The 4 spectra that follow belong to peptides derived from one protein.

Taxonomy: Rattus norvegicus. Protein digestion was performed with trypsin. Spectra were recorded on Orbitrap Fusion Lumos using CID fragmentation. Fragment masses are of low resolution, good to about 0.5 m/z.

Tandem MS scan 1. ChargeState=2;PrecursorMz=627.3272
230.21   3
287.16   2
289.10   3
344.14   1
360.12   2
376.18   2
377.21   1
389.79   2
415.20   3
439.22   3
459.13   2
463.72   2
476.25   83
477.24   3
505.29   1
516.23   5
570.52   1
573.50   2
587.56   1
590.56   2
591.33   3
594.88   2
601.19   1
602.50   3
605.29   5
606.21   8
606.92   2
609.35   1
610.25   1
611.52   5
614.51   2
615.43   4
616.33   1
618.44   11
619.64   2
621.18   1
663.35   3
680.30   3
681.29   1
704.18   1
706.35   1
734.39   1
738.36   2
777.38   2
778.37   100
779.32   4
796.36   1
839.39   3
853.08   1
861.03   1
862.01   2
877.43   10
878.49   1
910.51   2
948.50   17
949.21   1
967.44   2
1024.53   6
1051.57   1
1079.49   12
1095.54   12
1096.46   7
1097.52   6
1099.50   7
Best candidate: [TMT6plex]-GGATFDVAMR
Confidence in the match: secure, 99%
Peak labels:
289.10 y2-NH3
415.20 b3
476.25 y4
477.24 y4 isotope
516.23 b4
591.33 y5
618.44 precursor-H2O++
663.35 b5
778.37 b6
779.32 b6 isotope
839.39 y7
877.43 b7
878.49 b7 isotope
948.50 b8
967.44 y9
1079.49 b9

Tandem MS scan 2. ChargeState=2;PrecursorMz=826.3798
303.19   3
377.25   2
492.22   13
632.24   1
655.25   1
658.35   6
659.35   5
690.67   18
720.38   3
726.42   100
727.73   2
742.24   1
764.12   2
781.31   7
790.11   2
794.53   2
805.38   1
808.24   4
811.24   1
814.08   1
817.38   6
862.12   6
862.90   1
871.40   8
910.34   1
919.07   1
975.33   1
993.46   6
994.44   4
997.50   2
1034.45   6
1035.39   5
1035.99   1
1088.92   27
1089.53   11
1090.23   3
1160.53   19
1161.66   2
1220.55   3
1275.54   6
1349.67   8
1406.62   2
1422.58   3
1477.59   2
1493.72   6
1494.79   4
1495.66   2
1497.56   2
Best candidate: [TMT6plex]-FDYSEYWEGAR
Confidence in the match: secure, 99%
Peak labels:
303.19 y3
377.25 b1
492.22 b2
781.31 y6
817.38 precursor-H2O++
871.40 b5
997.50 y8
1034.45 b6
1035.39 b6 isotope
1160.53 y9
1161.66 y9 isotope
1220.55 b7
1275.54 y10
1349.67 b8
1406.62 b9

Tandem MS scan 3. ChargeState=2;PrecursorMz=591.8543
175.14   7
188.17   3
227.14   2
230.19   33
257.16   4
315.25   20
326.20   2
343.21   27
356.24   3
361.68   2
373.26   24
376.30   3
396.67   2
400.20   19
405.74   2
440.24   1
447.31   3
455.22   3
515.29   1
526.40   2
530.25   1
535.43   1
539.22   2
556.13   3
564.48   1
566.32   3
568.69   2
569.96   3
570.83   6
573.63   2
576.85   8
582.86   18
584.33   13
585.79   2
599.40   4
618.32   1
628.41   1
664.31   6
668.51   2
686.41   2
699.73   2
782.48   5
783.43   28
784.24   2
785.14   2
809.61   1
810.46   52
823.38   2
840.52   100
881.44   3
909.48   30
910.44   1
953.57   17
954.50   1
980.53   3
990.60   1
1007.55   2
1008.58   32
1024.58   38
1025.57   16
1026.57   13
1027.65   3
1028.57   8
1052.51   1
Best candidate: [TMT6plex]-IGPSPEVVR
Confidence in the match: secure, 99%
Peak labels:
175.14 y1
257.16 y2-NH3
315.25 a1
343.21 b1
356.24 y3-NH3
373.26 y3
400.20 b2
566.32 b4-H2O
582.86 precursor-H2O++
584.33 b4
599.40 y5
686.41 y6
782.48 a6
783.43 y7
784.24 y7 isotope
810.46 b6
823.38 y8-NH3
840.52 y8
881.44 a7
909.48 b7
910.44 b7 isotope
980.53 a8
1008.58 b8

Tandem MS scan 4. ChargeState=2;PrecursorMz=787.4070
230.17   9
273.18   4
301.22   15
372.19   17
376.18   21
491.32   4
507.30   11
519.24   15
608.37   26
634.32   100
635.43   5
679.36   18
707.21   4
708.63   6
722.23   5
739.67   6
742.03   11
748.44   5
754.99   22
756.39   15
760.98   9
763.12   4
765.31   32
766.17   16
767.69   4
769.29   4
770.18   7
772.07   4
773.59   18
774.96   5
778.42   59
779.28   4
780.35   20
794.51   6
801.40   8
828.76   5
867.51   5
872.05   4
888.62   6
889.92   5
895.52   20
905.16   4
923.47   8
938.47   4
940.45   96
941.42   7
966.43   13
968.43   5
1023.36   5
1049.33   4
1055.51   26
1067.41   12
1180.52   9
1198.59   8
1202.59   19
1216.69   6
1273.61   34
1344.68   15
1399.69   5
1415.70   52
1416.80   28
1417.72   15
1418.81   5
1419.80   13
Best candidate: [TMT6plex]-AAFDC[Carbamidomethyl]TATMK[TMT6plex]
Confidence in the match: secure, 99%
Peak labels:
273.18 a1
301.22 b1
372.19 b2
376.18 y1
491.32 a3
507.30 y2
519.24 b3
608.37 y3
634.32 b4
635.43 b4 isotope
679.36 y4
778.42 precursor-H2O++
780.35 y5
794.51 b5
895.52 b6
923.47 y6-NH3
938.47 a7
940.45 y6
941.42 y6 isotope
966.43 b7
1049.33 b8-H2O
1055.51 y7
1067.41 b8
1180.52 b9-H2O
1198.59 b9
1202.59 y8
1273.61 y9

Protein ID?
Pyruvate carboxylase, mitochondrial (Pc, P52873).

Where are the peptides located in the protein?
IGPSPEVVR (139-147), GGATFDVAMR (608-617), FDYSEYWEGAR (832-842), AAFDCTATMK (846-855).

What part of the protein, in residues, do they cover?
Coverage 3% (40/1178 residues).